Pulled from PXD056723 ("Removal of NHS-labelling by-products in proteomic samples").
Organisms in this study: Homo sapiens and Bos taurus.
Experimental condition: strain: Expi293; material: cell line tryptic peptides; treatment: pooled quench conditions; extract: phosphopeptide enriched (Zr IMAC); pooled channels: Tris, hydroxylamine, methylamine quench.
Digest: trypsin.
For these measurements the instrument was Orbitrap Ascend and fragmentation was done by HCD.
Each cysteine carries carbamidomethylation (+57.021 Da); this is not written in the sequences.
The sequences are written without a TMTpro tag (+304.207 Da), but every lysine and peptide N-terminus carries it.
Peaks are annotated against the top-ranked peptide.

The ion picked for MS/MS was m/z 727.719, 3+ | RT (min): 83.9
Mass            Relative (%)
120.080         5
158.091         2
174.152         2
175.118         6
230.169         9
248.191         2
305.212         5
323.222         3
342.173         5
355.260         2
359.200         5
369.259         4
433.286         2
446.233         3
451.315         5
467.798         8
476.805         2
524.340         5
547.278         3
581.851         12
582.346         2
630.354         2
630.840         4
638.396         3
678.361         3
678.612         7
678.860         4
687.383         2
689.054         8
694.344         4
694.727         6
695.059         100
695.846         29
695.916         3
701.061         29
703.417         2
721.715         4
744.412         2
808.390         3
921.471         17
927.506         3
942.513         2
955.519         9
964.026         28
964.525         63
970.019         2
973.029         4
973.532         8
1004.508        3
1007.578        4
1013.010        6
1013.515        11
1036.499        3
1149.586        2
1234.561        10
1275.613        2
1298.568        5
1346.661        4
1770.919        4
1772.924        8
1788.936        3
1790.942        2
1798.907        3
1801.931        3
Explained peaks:
prec-98(3+) 695.059
y8 921.471
b6-98(2+) 581.851
b4-98(2+) 467.798
y1 175.118
intact tag 305.212
imm(F) 120.080
y11-18 1298.568
b5-98(2+) 524.340
y3-17 342.173
y3 359.200
b6(2+) 630.840
b1(2+) 369.259
y13-98 1346.661
prec-18(3+) 721.715
y6 694.344
y5 547.278
y9 1036.499
b7-98(2+) 638.396
y4 446.233
y7 808.390
y12-98 1275.613
y1-17 158.091
b7(2+) 687.383
b3(2+) 433.286
y10 1149.586
Best candidate: KAGS[+79.9663]LDLNFTSPSR (99%)
Formula: C80[13C]14H156N21[15N]4O31P
Explained intensity: 42%
Protein: E3 ubiquitin-protein ligase SH3RF3 (SH3RF3, Q8TEJ3)
Position in protein: 794-807
Organism: Homo sapiens
Measured neutral mass: 2180.135 Da
Order not shown by the fragments: A2-G3, P12-S13